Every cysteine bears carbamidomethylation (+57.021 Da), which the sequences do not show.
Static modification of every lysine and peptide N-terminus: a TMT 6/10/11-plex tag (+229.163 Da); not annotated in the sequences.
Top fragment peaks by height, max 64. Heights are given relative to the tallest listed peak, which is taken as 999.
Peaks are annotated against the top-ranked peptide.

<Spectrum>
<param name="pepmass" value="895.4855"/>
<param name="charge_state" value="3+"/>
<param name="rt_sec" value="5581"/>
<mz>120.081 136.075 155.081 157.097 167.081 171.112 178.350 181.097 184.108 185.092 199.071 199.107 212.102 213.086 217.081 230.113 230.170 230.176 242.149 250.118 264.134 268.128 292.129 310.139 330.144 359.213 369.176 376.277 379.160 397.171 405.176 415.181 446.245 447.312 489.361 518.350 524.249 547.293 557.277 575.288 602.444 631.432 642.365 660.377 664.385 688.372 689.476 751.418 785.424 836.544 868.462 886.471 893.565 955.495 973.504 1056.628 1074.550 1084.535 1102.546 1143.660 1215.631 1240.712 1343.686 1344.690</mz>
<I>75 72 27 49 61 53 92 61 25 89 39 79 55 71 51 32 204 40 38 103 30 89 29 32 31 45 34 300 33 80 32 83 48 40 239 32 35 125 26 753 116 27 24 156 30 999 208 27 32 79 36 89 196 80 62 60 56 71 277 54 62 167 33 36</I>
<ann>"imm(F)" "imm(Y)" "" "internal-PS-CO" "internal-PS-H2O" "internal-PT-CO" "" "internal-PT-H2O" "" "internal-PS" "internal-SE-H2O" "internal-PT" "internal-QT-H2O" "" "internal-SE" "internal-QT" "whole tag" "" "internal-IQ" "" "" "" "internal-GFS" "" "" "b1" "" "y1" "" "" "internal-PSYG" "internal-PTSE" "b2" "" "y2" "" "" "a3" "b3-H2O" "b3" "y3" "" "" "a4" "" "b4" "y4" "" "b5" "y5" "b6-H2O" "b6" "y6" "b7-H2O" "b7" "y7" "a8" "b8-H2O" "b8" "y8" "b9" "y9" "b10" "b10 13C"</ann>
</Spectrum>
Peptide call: ESEIPTSEIQTPSYGFSLLK
Reliability: 99%
Runners-up: none close
Mods: only the fixed ones; Calculated monoisotopic mass: 2683.4362 Da; Intensity explained: 86%; Bonds covered: 19 of 19; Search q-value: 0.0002; Taxon: Homo sapiens; Neutral mass: 2683.435 Da; Residues the ladder does not order: none

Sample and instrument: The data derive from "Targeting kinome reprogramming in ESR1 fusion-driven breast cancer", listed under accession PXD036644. The study's record names Homo sapiens and Mus musculus. Conditions of this sample: material: patient-derived xenograft tumor; clinical group: ER-positive breast cancer; fraction: 04. Proteolytic enzyme: trypsin. Acquired on LTQ Orbitrap with HCD.